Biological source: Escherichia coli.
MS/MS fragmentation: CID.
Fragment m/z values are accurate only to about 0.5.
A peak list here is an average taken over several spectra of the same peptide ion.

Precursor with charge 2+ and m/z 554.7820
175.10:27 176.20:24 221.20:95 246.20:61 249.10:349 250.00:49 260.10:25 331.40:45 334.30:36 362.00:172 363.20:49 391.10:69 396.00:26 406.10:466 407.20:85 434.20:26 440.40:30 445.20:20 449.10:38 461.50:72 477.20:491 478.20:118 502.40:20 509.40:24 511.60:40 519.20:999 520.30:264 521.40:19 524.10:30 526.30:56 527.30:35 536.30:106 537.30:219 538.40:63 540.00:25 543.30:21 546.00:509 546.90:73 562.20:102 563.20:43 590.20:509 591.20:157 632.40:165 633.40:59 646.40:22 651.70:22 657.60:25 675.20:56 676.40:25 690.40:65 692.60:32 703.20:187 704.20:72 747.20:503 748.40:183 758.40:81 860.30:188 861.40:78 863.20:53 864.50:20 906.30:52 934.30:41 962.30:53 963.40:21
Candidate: Q(-17.03)HIDILC(+57.02)AR
Posterior probability: 0.99
Mods: cyclisation to pyroglutamate on Q1 and carbamidomethylation on C7
Molecular formula: C47H77N15O14S
Monoisotopic mass: 1107.5495 Da
Matched intensity: 76%
Bonds covered: 7 of 8
Order taken from the database: Q1-H2
Explained peaks:
175.10	y1
221.20	a2
246.20	y2
249.10	b2
260.10	y4(2+)
362.00	b3
406.10	y3
407.20	y3 isotope
449.10	a4
477.20	b4
478.20	b4 isotope
519.20	y4
520.30	y4 isotope
546.00	precursor-18(2+)
562.20	a5
590.20	b5
591.20	b5 isotope
632.40	y5
633.40	y5 isotope
703.20	b6
704.20	b6 isotope
747.20	y6
860.30	y7
861.40	y7 isotope
863.20	b7
934.30	b8